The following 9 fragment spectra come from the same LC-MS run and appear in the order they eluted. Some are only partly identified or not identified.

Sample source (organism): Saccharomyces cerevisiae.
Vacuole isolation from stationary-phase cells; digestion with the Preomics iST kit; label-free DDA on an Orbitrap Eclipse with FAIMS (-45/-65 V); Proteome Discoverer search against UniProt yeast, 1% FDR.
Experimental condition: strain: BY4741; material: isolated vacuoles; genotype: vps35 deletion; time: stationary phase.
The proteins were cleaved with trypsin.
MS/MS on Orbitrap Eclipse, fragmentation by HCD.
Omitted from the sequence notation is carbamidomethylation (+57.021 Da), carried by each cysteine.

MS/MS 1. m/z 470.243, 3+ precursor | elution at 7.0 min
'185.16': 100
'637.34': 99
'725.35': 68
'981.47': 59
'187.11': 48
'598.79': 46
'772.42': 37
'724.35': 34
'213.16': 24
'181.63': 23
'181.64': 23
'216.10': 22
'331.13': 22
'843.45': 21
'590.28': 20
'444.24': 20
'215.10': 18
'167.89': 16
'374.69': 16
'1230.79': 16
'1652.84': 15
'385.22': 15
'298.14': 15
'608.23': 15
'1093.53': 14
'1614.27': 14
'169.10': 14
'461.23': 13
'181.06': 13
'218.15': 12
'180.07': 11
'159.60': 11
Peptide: VISQDTQPHQQK
Posterior probability: 75%
Next best: other, 25%
Identified fragments: 185.16 -> a(2); 213.16 -> b(2); 216.10 -> internal SQ; 331.13 -> internal SQD; 374.69 -> y(6)-NH3^2; 385.22 -> y(3)-H2O; 590.28 -> y(10)-NH3^2; 598.79 -> y(10)^2; 637.34 -> y(5); 981.47 -> y(8)

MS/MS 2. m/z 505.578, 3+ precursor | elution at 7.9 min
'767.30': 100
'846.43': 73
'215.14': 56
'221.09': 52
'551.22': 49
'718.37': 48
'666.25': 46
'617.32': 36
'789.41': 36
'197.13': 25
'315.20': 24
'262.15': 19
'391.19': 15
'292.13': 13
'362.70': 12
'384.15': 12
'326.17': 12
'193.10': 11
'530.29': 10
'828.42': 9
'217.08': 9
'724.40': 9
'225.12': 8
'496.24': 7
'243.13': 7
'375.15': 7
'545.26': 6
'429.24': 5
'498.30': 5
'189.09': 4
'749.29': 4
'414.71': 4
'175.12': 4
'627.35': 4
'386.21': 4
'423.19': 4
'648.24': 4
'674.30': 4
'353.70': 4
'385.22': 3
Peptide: no peptide assigned

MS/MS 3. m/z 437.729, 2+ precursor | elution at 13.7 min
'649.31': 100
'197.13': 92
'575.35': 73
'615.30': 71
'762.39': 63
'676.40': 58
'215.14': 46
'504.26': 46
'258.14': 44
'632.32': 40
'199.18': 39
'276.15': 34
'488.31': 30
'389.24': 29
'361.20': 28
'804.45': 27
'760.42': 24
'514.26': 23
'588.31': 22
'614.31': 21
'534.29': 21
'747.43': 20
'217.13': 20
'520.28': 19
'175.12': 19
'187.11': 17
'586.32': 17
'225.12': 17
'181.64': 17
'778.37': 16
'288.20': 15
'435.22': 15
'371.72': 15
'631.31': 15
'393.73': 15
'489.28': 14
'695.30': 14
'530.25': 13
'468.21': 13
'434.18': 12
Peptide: EIQDLEK
Posterior probability: 90%
Chemical formula: C37H63N9O15 | Residues whose order the peaks leave open: E1-I2, E6-K7
Identified fragments: 215.14 -> a(2); 225.12 -> b(2)-H2O; 258.14 -> y(2)-H2O; 276.15 -> y(2); 389.24 -> y(3); 468.21 -> b(4)-H2O; 504.26 -> y(4); 614.31 -> y(5)-H2O; 615.30 -> y(5)-NH3; 632.32 -> y(5)

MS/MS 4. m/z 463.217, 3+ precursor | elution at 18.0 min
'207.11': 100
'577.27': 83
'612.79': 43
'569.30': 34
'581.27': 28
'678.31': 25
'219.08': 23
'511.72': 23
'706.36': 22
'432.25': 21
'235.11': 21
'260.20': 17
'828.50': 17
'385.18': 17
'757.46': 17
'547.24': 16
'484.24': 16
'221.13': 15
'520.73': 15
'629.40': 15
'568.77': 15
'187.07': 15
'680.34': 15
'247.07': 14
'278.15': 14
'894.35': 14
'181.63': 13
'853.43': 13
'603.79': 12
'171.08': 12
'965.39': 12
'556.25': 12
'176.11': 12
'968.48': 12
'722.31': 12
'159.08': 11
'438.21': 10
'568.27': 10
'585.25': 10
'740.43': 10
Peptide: unassigned

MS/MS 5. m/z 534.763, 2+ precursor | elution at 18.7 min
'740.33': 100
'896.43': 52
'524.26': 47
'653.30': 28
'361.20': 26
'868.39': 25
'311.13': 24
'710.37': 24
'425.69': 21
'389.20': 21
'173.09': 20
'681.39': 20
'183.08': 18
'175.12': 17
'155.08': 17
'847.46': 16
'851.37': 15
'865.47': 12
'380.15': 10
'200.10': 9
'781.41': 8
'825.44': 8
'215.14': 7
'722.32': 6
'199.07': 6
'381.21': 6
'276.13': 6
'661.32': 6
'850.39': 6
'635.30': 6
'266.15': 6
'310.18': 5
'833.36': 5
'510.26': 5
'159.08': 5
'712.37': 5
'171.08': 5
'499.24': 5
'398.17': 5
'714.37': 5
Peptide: unknown

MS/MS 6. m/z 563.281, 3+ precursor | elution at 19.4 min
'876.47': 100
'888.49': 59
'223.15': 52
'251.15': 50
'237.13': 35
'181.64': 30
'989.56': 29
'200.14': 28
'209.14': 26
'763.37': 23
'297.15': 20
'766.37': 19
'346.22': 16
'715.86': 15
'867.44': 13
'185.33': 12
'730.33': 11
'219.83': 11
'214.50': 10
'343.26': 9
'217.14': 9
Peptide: no peptide assigned

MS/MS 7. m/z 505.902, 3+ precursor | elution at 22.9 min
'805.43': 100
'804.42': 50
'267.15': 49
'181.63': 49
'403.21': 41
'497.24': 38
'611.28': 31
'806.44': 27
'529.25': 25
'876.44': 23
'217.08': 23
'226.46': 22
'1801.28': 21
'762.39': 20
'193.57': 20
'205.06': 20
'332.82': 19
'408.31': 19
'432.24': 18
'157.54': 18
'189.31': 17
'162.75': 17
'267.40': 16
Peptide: unidentified

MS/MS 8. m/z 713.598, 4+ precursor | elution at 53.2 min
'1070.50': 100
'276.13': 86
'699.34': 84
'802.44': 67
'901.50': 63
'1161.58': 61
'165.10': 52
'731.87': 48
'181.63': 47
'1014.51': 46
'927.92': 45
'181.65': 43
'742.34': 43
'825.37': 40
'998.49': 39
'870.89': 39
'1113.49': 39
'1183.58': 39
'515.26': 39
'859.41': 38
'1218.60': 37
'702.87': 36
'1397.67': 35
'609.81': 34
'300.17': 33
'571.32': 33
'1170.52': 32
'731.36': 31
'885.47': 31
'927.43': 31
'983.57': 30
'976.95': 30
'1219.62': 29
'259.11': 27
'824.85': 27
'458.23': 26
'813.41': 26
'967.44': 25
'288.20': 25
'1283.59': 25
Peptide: unassigned

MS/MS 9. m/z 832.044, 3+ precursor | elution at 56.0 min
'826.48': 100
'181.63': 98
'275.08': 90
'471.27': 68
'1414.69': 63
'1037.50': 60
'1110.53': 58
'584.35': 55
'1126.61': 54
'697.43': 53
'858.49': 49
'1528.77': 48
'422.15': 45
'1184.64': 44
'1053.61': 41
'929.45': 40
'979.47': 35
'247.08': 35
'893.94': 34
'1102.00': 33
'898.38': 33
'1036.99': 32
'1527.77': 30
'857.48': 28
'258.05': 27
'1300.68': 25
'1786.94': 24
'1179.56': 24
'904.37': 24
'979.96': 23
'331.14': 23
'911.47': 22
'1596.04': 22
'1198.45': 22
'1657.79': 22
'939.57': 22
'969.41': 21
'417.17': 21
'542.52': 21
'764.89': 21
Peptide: unknown